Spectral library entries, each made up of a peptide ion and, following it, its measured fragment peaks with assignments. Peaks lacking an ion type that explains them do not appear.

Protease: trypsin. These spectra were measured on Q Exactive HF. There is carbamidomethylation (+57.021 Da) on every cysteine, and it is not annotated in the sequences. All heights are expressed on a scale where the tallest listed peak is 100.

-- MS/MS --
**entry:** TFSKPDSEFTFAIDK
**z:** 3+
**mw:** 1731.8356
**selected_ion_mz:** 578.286
Product m/z  height [%]  assignment
    120.081          73      imm(F)
    129.102          58      y1-H2O
    130.086           7      y1-NH3
    147.113          12          y1
    157.133           2  int. AI-CO
    185.091           3  int. PD-CO
    185.128           3     int. AI
    201.123           8  int. ID-CO
    213.086           8     int. PD
    216.134          19     int. SK
    221.128         100          a2
    229.117           4     int. ID
    231.112           2      b2-H2O
    235.106           2     int. FS
    244.128           2      y2-H2O
    249.123          23          b2
    262.139          24          y2
    300.118           2    int. PDS
    300.154           3    int. AID
    313.186           2    int. SKP
    320.159           8    int. TFA
    375.223          10          y3
    428.216           3   int. SKPD
    429.161           7   int. PDSE
    446.260          19          y4
    447.220           2      b4-NH3
    467.230           2   int. FTFA
    593.328          20          y5
    635.304           3       y11++
    635.803           3   y11++ M+1
    694.374          14          y6
    763.358           2          b7
    841.444          11          y7
    874.391           4      b8-H2O
    892.399           6          b8
   1251.586           2     y11-H2O
   1269.601          19         y11
ID confidence: secure, 99%

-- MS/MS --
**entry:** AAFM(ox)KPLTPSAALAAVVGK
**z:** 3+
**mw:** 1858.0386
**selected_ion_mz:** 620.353
Product m/z  height [%]  assignment
    115.087          13          a2
    120.081         100      imm(F)
    129.102          13      y1-H2O
    130.086           5      y1-NH3
    143.081          10          b2
    147.113           6          y1
    204.134          19          y2
    303.203          17          y3
    312.192          10    int. PLT
    327.167          11   int. PSAA
    402.271           6          y4
    437.185           6          b4
    473.308          10          y5
    492.297          19       y11++
    544.344          27          y6
    657.431          15          y7
    728.464          15          y8
    799.501          16          y9
    876.463          11          b8
    886.538          21         y10
    983.588          12         y11
ID confidence: secure, 98%

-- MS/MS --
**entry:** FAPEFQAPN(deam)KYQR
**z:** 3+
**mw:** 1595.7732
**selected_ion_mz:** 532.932
Product m/z  height [%]  assignment
    101.071           8      imm(Q)
    120.081         100      imm(F)
    136.075          19      imm(Y)
    175.119          36          y1
    191.118          54          a2
    199.107          21  int. PE-CO
    219.112          22          b2
    227.102          25     int. PE
    276.134           8     int. FQ
    347.170           5    int. FQA
    403.710           8        y6++
    460.226          12      y11+++
    460.562          20  y11+++ M+1
    466.238           8          y3
    502.227           6   int. PEFQ
    573.265          14  int. PEFQA
    576.792           6        y9++
    594.333          21          y4
    632.305           5   y10-H2O++
    641.315           5       y10++
    689.839           6       y11++
    690.343           7   y11++ M+1
    709.359          17          y5
    806.412          37          y6
    877.450           5          y7
ID confidence: secure, 99%

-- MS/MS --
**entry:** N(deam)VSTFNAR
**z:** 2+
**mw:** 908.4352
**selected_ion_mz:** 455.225
Product m/z  height [%]  assignment
    120.081           7      imm(F)
    158.092           2      y1-NH3
    161.092           2  int. ST-CO
    175.119          13          y1
    187.108         100          a2
    189.087           3     int. ST
    215.103          16          b2
    246.156          13          y2
    284.124           3      b3-H2O
    343.172           2      y3-NH3
    360.198           4          y3
    507.267          13          y4
    608.314          11          y5
    664.294           2          b6
    677.338           2      y6-H2O
    678.324           2      y6-NH3
    695.346          60          y6
ID confidence: secure, 98%

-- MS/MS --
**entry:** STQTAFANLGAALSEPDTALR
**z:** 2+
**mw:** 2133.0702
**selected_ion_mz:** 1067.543
Product m/z  height [%]  assignment
    112.087          14  imm(R-NH3)
    120.081          45      imm(F)
    171.113          14     int. LG
    175.119          36          y1
    201.123          24     int. LS
    230.113          16     int. TQ
    460.287          19          y4
    471.219          21      b5-H2O
    672.364          49          y6
    888.437          35          y8
   1001.522          41          y9
   1072.557          21         y10
   1143.603          29         y11
   1200.619         100         y12
   1313.694          24         y13
   1427.743          41         y14
   1498.775          55         y15
   1645.844          57         y16
   1716.901          26         y17
ID confidence: secure, 99%